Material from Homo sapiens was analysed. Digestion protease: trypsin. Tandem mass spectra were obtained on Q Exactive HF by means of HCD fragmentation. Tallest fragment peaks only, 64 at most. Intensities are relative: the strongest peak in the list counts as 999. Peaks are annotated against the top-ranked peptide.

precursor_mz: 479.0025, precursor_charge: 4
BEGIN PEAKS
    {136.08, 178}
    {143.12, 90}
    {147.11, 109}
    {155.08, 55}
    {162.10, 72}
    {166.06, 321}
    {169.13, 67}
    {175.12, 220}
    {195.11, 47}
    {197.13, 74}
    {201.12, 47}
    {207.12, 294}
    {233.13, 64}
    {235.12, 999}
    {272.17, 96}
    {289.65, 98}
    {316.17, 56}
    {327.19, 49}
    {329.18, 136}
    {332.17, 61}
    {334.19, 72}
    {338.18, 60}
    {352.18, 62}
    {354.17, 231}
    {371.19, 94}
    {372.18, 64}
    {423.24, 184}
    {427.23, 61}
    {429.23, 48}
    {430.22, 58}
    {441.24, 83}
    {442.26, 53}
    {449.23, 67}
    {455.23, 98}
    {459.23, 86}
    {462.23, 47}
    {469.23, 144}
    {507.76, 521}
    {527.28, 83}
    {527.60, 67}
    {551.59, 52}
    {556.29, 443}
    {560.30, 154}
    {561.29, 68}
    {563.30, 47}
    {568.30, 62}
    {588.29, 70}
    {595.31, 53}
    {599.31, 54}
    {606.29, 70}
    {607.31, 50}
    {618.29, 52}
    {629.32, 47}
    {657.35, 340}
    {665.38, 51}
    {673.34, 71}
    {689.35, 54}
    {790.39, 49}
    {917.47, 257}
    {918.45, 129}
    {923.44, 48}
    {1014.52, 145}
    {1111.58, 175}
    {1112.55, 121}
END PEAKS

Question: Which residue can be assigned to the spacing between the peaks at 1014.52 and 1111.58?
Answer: Peak-to-peak difference 97.06; matches proline (P), residue mass 97.05.

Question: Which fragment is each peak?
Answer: 175.12: y1 +R, 423.24: y3 +FT, 560.30: y4 +H, 657.35: y5 +P, 329.18: y5 2+, 917.47: y7 +PY, 459.23: y7 2+, 1014.52: y8 +P, 507.76: y8 2+, 1111.58: y9 +P, 556.29: y9 2+, 371.19: y9 3+, 673.34: y11 2+ +PH, 449.23: y11 3+, 790.39: y13 2+ +PH, 527.28: y13 3+, 197.13: b2 +VP, 334.19: b3 +H, 568.30: b5 +PH, 316.17: b3-H2O, 441.24: b8-H2O 2+, 169.13: a2, 195.11: int PP, 207.12: int PH-CO, 235.12: int PH, 332.17: int PHP, 372.18: int HPH, 429.23: int PHPP, 455.23: int PPPY, 469.23: int PHPH, 689.35: int PHPPPY, 136.08: immonium Y

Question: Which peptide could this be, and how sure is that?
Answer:
1. VPHPHPHPPPYPHFTR (prob. 99%)